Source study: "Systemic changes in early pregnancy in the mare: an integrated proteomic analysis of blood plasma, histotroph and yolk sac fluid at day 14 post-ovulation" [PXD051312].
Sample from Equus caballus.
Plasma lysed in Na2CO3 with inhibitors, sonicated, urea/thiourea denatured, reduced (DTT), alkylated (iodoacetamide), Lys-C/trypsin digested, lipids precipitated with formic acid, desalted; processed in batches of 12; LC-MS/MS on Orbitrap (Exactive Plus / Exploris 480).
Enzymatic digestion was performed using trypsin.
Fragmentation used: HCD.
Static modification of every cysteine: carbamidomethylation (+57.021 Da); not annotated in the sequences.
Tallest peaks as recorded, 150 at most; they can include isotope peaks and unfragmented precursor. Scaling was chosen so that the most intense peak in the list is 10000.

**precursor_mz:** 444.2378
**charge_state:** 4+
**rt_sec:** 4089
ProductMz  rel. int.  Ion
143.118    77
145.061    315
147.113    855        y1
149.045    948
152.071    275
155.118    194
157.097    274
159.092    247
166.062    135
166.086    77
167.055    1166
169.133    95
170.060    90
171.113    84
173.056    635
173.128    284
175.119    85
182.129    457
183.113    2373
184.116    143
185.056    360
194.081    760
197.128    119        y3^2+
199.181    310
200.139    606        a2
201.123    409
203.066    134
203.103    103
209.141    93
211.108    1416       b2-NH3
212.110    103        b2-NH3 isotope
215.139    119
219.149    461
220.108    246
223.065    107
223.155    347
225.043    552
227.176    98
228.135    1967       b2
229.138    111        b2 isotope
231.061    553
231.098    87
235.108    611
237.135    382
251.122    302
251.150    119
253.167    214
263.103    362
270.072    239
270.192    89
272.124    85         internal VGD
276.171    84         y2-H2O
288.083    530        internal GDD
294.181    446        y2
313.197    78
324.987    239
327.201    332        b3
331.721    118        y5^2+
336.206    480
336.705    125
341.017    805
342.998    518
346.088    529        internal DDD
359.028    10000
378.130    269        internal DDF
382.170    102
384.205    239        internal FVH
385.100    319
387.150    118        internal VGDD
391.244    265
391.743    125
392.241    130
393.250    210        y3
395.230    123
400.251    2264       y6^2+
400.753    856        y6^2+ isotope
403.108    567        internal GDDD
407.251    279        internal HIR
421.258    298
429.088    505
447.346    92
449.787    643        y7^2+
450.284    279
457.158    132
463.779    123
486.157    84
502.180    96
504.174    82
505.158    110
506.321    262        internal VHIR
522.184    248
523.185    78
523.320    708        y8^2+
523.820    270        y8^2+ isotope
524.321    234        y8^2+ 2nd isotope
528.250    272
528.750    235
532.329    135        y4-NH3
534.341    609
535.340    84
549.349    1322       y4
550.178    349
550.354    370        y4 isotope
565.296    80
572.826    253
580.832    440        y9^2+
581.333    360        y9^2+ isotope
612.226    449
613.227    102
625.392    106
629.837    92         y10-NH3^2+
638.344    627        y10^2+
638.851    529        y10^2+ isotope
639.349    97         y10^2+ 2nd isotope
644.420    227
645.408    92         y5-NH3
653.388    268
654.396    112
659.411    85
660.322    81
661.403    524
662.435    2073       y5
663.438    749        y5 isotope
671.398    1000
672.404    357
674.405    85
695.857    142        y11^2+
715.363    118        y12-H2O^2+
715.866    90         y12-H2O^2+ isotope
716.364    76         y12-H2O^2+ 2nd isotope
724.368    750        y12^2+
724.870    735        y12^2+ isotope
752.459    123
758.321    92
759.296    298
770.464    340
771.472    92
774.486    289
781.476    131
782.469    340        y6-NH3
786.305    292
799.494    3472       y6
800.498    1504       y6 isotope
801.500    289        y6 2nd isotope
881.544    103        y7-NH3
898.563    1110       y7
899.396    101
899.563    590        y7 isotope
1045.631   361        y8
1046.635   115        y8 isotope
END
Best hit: VQVGDDDFVHIRVFK
How sure: confident, 99%
PTMs: none; Calculated monoisotopic mass: 1772.9210 Da; Error: +0.6 ppm; Matched intensity: 45%; Backbone bonds with an ion: 13 of 14; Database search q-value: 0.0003; Precursor neutral mass: 1772.922 Da; Residues the ladder does not order: V1-Q2